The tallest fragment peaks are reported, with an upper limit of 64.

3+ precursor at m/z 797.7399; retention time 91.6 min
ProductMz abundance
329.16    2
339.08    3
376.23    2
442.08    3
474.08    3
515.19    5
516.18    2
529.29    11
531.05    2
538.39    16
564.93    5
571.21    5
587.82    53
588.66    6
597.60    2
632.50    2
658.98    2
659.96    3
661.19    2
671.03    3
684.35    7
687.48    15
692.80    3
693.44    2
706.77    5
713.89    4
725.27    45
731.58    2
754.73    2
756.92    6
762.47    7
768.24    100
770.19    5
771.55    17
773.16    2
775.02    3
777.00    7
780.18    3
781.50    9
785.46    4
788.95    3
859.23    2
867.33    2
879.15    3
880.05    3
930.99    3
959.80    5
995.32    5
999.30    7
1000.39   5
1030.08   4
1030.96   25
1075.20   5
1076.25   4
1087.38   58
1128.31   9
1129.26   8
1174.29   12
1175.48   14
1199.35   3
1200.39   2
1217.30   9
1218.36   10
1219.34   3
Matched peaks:
531.05,y5
658.98,y6 +Q
879.15,y8 +GY
1217.30,y11 +PLQ
515.19,b3 +(+229.16)-LTA
859.23,b6 +PSC(+57.02)
1075.20,b8 +SE
538.39,b8++
1174.29,b9 +V
587.82,b9++
692.80,b11++ +PL
1030.96,b17++
1087.38,b18++ +L
516.18,b3 isotope
Sequence: (+229.16)-LTAPSC(+57.02)SEVPLQGYQQALEA
Probability: 0.90
Error: -0.5 ppm
Backbone bonds with an ion: 10 of 19
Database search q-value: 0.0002
Protein's organism: Mus musculus

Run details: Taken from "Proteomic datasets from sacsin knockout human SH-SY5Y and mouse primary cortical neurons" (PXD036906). Sample source (organism): Mus musculus. The enzyme used for digestion was trypsin. Ion dissociation was performed by CID. The fragment scans are low resolution (about ±0.5 m/z).